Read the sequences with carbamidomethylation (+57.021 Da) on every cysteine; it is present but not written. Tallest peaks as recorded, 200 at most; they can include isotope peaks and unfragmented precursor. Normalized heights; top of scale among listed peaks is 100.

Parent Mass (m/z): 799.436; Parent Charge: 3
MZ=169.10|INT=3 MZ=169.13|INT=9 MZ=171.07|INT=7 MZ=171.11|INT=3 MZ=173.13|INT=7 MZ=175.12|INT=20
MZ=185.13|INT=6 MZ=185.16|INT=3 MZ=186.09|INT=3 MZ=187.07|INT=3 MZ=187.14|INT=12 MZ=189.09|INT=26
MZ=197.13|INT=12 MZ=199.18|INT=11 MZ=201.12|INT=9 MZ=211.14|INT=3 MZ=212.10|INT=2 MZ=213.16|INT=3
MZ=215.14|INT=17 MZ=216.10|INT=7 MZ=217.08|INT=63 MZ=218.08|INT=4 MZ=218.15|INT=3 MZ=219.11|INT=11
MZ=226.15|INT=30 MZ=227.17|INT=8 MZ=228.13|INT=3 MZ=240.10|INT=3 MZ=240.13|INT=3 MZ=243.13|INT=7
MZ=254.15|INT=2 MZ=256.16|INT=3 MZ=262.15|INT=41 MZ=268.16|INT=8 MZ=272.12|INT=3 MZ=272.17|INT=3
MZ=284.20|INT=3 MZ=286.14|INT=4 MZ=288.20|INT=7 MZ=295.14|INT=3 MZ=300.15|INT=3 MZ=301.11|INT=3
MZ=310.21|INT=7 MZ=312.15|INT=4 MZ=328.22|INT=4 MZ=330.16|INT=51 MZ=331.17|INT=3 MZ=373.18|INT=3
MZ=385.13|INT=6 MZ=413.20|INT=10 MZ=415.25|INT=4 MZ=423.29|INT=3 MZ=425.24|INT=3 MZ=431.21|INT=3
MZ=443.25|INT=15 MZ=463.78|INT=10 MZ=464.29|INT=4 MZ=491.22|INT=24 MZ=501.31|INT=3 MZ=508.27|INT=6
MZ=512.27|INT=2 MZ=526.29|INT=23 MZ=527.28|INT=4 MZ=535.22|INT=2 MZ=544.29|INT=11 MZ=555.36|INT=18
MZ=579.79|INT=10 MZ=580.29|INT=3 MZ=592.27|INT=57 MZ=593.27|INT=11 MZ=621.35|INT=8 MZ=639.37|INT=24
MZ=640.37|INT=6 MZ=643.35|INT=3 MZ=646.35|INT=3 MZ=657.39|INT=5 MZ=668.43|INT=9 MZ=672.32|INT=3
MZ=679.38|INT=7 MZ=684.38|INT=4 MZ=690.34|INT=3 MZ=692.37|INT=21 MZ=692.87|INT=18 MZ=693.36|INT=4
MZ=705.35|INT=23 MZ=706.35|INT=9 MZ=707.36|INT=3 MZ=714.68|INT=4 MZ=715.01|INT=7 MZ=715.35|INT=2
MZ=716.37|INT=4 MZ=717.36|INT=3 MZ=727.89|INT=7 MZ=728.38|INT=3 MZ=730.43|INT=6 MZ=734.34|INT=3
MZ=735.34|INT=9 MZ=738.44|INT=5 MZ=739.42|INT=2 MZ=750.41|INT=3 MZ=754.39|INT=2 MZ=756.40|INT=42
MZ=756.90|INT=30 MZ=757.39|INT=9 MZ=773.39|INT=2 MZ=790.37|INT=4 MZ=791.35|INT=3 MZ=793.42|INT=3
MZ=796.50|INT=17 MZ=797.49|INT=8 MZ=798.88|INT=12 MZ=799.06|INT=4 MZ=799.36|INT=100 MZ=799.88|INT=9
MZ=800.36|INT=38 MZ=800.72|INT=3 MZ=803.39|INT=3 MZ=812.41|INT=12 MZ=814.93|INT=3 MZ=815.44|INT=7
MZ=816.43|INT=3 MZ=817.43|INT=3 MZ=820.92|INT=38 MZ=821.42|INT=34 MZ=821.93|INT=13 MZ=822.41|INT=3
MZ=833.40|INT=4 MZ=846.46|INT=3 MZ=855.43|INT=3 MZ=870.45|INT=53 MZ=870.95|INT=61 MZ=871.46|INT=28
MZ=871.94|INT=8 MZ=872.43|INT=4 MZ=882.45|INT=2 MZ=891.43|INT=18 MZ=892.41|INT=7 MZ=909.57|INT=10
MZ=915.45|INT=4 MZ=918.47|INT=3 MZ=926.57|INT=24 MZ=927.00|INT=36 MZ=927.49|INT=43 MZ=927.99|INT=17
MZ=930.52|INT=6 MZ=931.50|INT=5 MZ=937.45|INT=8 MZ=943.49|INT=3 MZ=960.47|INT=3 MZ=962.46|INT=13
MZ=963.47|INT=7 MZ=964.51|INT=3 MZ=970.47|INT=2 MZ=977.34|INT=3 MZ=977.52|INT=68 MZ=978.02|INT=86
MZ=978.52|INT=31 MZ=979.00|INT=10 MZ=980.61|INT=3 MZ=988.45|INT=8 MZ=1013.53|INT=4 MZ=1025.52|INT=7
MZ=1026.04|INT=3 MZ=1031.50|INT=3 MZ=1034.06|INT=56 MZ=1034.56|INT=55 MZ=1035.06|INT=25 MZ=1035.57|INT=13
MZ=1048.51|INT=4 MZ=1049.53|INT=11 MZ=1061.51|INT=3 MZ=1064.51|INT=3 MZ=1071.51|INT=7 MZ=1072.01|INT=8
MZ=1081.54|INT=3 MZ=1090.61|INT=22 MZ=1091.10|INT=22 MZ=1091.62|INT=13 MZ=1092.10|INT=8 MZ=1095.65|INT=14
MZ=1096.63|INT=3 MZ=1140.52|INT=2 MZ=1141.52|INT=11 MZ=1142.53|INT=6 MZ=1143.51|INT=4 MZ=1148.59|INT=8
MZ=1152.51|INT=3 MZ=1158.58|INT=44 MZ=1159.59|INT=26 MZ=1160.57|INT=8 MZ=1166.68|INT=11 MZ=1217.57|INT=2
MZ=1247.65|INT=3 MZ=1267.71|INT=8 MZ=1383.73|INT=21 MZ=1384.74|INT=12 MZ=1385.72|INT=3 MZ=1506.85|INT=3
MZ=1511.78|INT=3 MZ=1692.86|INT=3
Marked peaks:
y1 +R: 175.12
y2 +S: 262.15
y5 +GGD: 491.22
y6 +T: 592.27
y7 +I: 705.35
y8 +W: 891.43
y9 +A: 962.46
y11 +PV: 1158.58
y11 2+: 579.79
y13 +PK: 1383.73
y13 2+: 692.37
y14 2+ +A: 727.89
y15 +G: 1511.78
y15 2+: 756.40
y16 2+ +E: 820.92
y17 2+ +V: 870.45
y18 2+ +L: 927.00
y19 2+ +T: 977.52
y20 2+ +L: 1034.06
y21 2+ +I: 1090.61
b2 +SE: 217.08
b3 +I: 330.16
b4 +L: 443.25
b5 +T: 544.29
b16 2+: 846.46
y16-NH3 2+: 812.41
y18-NH3 2+: 918.47
b3-H2O: 312.15
b4-H2O: 425.24
b5-H2O: 526.29
b6-H2O: 639.37
b7-H2O: 738.44
a2: 189.09
a4: 415.25
precursor-H2O 3+: 793.42
int. AP: 169.10
int. PV-CO: 169.13
int. VA: 171.11
int. LV-CO: 185.16
int. EG: 187.07
int. LT-CO: 187.14
int. PV: 197.13
int. IL-CO: 199.18
int. LV: 213.16
int. LT: 215.14
int. TGG: 216.10
int. PK: 226.15
int. IL: 227.17
int. EI: 243.13
int. PVA: 268.16
int. VEG: 286.14
int. ILT-H2O: 310.21
int. ILT: 328.22
b2 isotope: 218.08
b3 isotope: 331.17
y11 2+ isotope: 580.29
y6 isotope: 593.27
y13 2+ isotope: 692.87
y13 2+ 2nd isotope: 693.36
y7 isotope: 706.35
y15 2+ isotope: 756.90
y16 2+ isotope: 821.42
y16 2+ 2nd isotope: 821.93
y17 2+ isotope: 870.95
y17 2+ 2nd isotope: 871.46
y18 2+ isotope: 927.49
y18 2+ 2nd isotope: 927.99
y9 isotope: 963.47
y19 2+ isotope: 978.02
y19 2+ 2nd isotope: 978.52
y20 2+ isotope: 1034.56
y20 2+ 2nd isotope: 1035.06
y20 2+ 3rd isotope: 1035.57
y11 isotope: 1159.59
y13 isotope: 1384.74
Likeliest peptide: SEILTLVEGAPKPVAWITGGDSR
Assignment confidence: fairly high, 90%
Mods: none | Bonds covered: 17 of 22

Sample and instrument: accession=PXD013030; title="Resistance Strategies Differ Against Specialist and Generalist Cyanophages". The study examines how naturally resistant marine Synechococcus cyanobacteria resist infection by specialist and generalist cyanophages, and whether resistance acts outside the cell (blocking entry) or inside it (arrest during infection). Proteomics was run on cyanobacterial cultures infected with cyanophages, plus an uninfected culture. Sample details: organism: Synechococcus; treatment: cyanophage infection. Proteolysis was carried out with trypsin. MS instrument: Q Exactive | fragmentation: HCD.